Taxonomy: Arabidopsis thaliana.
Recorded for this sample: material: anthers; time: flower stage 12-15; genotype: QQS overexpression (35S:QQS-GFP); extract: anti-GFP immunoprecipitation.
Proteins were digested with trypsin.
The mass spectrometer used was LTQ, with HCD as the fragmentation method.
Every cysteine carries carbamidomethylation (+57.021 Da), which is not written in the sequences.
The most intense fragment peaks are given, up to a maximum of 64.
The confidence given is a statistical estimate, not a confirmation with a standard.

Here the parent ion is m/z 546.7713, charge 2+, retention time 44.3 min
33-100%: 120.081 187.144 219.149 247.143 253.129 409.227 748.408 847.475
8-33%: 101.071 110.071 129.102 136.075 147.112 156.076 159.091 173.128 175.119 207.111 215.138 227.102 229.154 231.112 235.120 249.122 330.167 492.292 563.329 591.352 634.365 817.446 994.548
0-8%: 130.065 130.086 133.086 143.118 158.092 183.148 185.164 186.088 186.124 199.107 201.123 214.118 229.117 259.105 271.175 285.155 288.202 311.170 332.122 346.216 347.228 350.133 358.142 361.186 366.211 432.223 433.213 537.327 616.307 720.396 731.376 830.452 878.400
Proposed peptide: TLDFSYLPH, leaning
Interpreted peaks:
* 110.071 = Imm-H
* 120.081 = Imm-F
* 136.075 = Imm-Y
* 156.076 = y1
* 187.144 = a2
* 215.138 = b2
* 235.120 = y2-H2O
* 253.129 = y2
* 330.167 = b3
* 332.122 = internal DFS-H2O
* 350.133 = internal DFS
* 366.211 = y3
* 616.307 = y5
* 878.400 = y7